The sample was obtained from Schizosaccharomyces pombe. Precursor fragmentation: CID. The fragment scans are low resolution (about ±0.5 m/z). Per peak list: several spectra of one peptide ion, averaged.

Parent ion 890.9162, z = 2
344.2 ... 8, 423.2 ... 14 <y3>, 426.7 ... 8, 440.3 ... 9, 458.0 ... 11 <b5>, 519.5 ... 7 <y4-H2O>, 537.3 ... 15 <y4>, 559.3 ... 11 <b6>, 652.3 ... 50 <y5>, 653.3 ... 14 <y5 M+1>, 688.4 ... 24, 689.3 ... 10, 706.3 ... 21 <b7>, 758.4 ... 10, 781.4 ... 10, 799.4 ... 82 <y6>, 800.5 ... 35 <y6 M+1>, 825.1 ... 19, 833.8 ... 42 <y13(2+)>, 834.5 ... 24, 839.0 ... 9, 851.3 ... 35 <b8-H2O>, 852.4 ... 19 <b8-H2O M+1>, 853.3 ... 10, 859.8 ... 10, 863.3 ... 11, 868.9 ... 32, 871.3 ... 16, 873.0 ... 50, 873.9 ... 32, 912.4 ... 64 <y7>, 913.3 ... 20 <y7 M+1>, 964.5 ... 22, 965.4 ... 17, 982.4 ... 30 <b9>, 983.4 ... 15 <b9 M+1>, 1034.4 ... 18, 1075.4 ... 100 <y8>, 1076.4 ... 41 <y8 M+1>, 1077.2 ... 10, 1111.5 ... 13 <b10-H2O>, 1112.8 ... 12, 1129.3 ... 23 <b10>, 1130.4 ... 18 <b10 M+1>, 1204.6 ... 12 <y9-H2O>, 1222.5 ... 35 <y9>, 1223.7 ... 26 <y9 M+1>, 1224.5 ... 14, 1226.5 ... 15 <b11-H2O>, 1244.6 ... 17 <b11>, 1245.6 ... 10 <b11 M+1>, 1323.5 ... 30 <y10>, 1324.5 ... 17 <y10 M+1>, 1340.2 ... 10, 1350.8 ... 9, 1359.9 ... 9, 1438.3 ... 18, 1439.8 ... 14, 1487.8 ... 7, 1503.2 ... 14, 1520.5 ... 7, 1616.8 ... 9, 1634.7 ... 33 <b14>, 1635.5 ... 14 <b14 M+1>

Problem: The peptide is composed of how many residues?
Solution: It contains 15 residues.

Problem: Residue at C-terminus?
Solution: Lysine, K.

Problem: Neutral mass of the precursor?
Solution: 1779.818 Da, calculated as (m/z − 1.00728) × 2.

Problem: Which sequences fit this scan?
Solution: GGPMDTFYLFDNYIK
Match confidence: 99%

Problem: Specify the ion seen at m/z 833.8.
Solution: The m/z 833.8 peak is y13(2+), meaning the last 13 residues (PMDTFYLFDNYIK), charge 2+.

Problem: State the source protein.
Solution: Carbamoyl phosphate synthase arginine-specific small chain (arg5, O60060), residues 390 to 404.